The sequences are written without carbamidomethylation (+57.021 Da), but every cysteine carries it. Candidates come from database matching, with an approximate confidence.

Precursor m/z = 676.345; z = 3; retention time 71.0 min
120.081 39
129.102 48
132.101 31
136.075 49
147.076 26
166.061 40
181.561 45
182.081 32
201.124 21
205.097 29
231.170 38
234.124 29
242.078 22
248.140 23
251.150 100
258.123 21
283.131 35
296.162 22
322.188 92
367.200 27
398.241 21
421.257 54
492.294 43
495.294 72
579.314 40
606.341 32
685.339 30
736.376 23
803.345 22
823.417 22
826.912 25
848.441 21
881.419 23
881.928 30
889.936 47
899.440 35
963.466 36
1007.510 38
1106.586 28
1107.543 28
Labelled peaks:
mz,ion
132.101,y1
231.170,y2
251.150,b2
322.188,b3
421.257,b4
492.294,b5
606.341,b6
848.441,b8
963.466,b9
826.912,b15 2+
889.936,b17-H2O 2+
120.081,imm. F
Matches: {"IHAVANNQDKLGFEDGSVL": "99%"}
Elemental formula: C88H139N25O30; Matched intensity: 39%; Backbone bonds with an ion: 10 of 18; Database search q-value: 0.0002; Taxon: Homo sapiens; Neutral mass: 2026.013 Da; Residues whose order the peaks leave open: I1-H2, N7-Q8, K10-D15, G16-S17

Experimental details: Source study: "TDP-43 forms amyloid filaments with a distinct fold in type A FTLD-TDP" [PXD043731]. Species of origin: Homo sapiens. Proteins were subjected to digestion with chymotrypsin. Spectra from Orbitrap Eclipse, fragmentation method HCD.